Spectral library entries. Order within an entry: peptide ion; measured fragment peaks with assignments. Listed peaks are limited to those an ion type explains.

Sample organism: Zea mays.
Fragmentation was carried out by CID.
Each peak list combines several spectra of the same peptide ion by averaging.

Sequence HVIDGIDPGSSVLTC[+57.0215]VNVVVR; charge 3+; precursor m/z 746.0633
```text
| 237.130 | 55 | "b2";
| 424.216 | 93 | "b8^2";
| 530.292 | 239 | "y9^2";
| 530.746 | 342 | "b11-H2O^2";
| 580.283 | 455 | "b12-H2O^2";
| 586.357 | 454 | "y5";
| 589.284 | 106 | "b12^2";
| 635.340 | 272 | "b6";
| 685.426 | 430 | "y6";
| 734.894 | 63 | "y14-H2O^2";
| 750.367 | 999 | "b7";
| 845.453 | 750 | "y7";
| 904.439 | 119 | "b9";
| 946.503 | 967 | "y8";
| 1041.568 | 41 | "y9-H2O";
| 1059.584 | 546 | "y9";
| 1060.494 | 277 | "b11-H2O";
| 1078.501 | 309 | "b11";
| 1177.569 | 198 | "b12";
| 1290.652 | 91 | "b13"
```
Probability: 99%

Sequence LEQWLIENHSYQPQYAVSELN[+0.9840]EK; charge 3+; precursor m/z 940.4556
```text
| 371.188 | 241 | "b3";
| 391.178 | 156 | "y3";
| 529.273 | 151 | "a4";
| 557.266 | 306 | "b4";
| 639.806 | 999 | "y11^2";
| 698.833 | 130 | "b11-NH3^2";
| 703.837 | 261 | "y12^2";
| 720.333 | 376 | "y6";
| 762.853 | 134 | "b12-NH3^2";
| 771.362 | 780 | "b12^2";
| 783.427 | 264 | "b6";
| 819.401 | 257 | "y7";
| 820.393 | 144 | "y7+i";
| 859.742 | 200 | "y21^3";
| 883.913 | 107 | "b14^2";
| 884.419 | 199 | "b14^2+i";
| 890.441 | 304 | "y8";
| 934.774 | 276 | "parent-NH3^3";
| 954.434 | 123 | "y16^2";
| 965.454 | 190 | "b15^2";
| 965.950 | 268 | "b15^2+i";
| 1000.961 | 177 | "b16^2";
| 1018.951 | 321 | "y17^2";
| 1050.502 | 216 | "b17^2";
| 1053.507 | 301 | "y9";
| 1075.496 | 468 | "y18^2";
| 1132.028 | 171 | "y19^2";
| 1132.534 | 338 | "y19^2+i";
| 1225.074 | 220 | "y20^2";
| 1278.612 | 321 | "y11";
| 1289.110 | 190 | "y21^2";
| 1413.676 | 102 | "b11"
```
Probability: 99%

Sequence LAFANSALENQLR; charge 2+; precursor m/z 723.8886
```text
| 375.232 | 149 | "a4";
| 403.226 | 193 | "b4";
| 517.269 | 189 | "b5";
| 530.296 | 429 | "y4";
| 604.299 | 187 | "b6";
| 623.309 | 190 | "y11-NH3^2";
| 631.820 | 275 | "y11^2";
| 658.312 | 161 | "b7-NH3";
| 659.336 | 711 | "y5";
| 675.337 | 165 | "b7";
| 714.878 | 212 | "parent-H2O^2";
| 715.367 | 210 | "parent-NH3^2";
| 715.869 | 211 | "parent-NH3^2+i";
| 772.421 | 999 | "y6";
| 843.456 | 911 | "y7";
| 930.489 | 870 | "y8";
| 1027.503 | 159 | "y9-NH3";
| 1044.529 | 897 | "y9";
| 1098.540 | 116 | "y10-NH3";
| 1115.566 | 645 | "y10";
| 1262.632 | 194 | "y11"
```
Probability: 99%